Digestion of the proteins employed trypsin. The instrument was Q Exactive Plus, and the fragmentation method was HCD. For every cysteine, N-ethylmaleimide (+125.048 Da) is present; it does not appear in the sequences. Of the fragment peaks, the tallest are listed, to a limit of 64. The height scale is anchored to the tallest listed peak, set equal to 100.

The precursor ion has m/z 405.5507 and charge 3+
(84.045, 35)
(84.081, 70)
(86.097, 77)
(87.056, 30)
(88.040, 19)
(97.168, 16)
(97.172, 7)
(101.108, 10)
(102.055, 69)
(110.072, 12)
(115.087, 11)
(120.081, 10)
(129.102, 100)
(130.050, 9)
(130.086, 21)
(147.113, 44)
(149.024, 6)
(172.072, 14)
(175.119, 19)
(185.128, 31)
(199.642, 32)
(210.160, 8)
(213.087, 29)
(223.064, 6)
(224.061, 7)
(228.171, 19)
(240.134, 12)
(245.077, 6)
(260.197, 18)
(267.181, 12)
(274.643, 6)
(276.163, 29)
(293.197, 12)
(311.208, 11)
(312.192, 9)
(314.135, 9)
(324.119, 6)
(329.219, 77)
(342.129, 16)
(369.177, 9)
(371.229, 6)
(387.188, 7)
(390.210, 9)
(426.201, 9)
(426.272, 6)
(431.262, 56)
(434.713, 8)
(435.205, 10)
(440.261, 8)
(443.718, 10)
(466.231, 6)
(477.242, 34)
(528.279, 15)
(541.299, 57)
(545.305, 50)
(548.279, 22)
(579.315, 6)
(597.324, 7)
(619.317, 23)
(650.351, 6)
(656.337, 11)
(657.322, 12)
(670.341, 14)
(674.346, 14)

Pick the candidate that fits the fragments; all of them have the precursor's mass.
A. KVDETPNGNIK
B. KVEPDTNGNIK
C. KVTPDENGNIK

C (KVTPDENGNIK). b and y ions with a match: 6 for A, 6 for B and 11 for C.

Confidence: confident
What each peak is:
129.102,y1-H2O
86.097,imm L/I
329.219,b3
84.081,imm K-NH3
102.055,imm E
541.299,b5
431.262,y4
545.305,y5
147.113,y1
84.045,imm E-H2O
87.056,imm N
213.087,PD internal
130.086,y1-NH3
88.040,imm D
228.171,b2
260.197,y2
342.129,PDE internal
528.279,y5-NH3
674.346,y6
670.341,b6
172.072,NG internal
657.322,y6-NH3
656.337,y6-H2O
311.208,b3-H2O
435.205,y8-NH3^2
101.108,a1
443.718,y8^2
312.192,b3-NH3
314.135,TPD internal
434.713,y8-H2O^2
210.160,b2-H2O
245.077,DE internal
324.119,PDE-H2O internal
426.272,b4